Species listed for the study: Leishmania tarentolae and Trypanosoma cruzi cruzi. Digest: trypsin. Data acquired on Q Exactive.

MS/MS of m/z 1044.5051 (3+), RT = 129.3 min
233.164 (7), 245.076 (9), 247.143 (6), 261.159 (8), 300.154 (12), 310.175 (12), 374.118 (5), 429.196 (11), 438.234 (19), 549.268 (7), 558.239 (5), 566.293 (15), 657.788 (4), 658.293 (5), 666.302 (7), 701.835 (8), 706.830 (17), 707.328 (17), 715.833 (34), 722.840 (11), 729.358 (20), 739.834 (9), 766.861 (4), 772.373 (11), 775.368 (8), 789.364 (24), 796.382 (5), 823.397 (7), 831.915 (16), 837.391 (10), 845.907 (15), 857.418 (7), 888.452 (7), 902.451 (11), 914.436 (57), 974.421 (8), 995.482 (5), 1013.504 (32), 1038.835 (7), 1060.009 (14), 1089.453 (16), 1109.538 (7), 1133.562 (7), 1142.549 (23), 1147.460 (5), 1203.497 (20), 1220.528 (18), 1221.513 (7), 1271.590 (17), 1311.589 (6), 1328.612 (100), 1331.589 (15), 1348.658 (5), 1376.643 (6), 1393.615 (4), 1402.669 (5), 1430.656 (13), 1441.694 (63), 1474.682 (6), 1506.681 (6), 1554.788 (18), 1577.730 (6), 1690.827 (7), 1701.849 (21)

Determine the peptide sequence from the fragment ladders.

The precursor at m/z 1044.5051, charge 3+, has a neutral mass of 3130.493 Da.

Here is the y series, read from the C-terminus and starting from water plus a proton (19.018):
y2 310.175: +291.157 = a gap that may be K + Y (this step gives no order)
y? 438.234: +128.059 = a gap that may be Q, or A + G (this step gives no order)
y? 566.293: +128.059 = Q
y? 729.358: +163.065 = Y
y? 857.418: +128.060 = Q
y? 914.436: +57.018 = G
y? 1013.504: +99.068 = V
y? 1142.549: +129.045 = E
y? 1271.590: +129.041 = E
y? 1328.612: +57.022 = G
y? 1441.694: +113.082 = L/I
y? 1554.788: +113.094 = L/I
y? 1701.849: +147.061 = F
Remainder from the last y ion to MH+: 1429.65 = residues not identified by this step

b series, reading in from the N-terminus, initial value a proton (1.007):
b? 300.154: +299.147 = a gap that may be L/I + W (this step gives no order)
b? 429.196: +129.042 = E
b? 558.239: +129.043 = E
b? 974.421: +416.182 = residues not identified by this step
b? 1089.453: +115.032 = D
b? 1203.497: +114.044 = N
b? 1331.589: +128.092 = K
b? 1430.656: +99.067 = V
b? 1577.730: +147.074 = F
b? 1690.827: +113.097 = L/I

From these steps alone: [gap 299.147]EE[gap 416.182]DNKVFLLGEEVGQYQ[gap 128.059][gap 291.157]. Each L may be isoleucine.

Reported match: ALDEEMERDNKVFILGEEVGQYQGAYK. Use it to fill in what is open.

299.147 = ALD (calculated 299.148)
416.182 = MER (calculated 416.184)
128.059 = GA (calculated 128.059)
291.157 = YK (calculated 291.158)
The whole peptide comes to 3130.492 Da, against 3130.493 measured.

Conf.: 99%
Identified fragments: internal FI-CO at 233.164 | internal DE at 245.076 | internal VF at 247.143 | internal FI at 261.159 | b3 at 300.154 | y2 at 310.175 | internal DEE at 374.118 | b4 at 429.196 | y4 at 438.234 | y5-NH3 at 549.268 | b5 at 558.239 | y5 at 566.293 | b11-NH3++ at 657.788 | b11-NH3++ 13C at 658.293 | b11++ at 666.302 | b12-H2O++ at 706.830 | b12-NH3++ at 707.328 | b12++ at 715.833 | y6 at 729.358 | b13++ at 789.364 | b14-NH3++ at 837.391 | b14++ at 845.907 | y7 at 857.418 | b15++ at 902.451 | y8 at 914.436 | b8 at 974.421 | b17++ at 995.482 | y9 at 1013.504 | p-NH3+++ at 1038.835 | b18++ at 1060.009 | b9 at 1089.453 | b19++ at 1109.538 | y10 at 1142.549 | b10 at 1203.497 | y11 at 1271.590 | y12-NH3 at 1311.589 | y12 at 1328.612 | b11 at 1331.589 | b25-H2O++ at 1402.669 | b12 at 1430.656 | y13 at 1441.694 | y14 at 1554.788 | b13 at 1577.730 | b14 at 1690.827 | y15 at 1701.849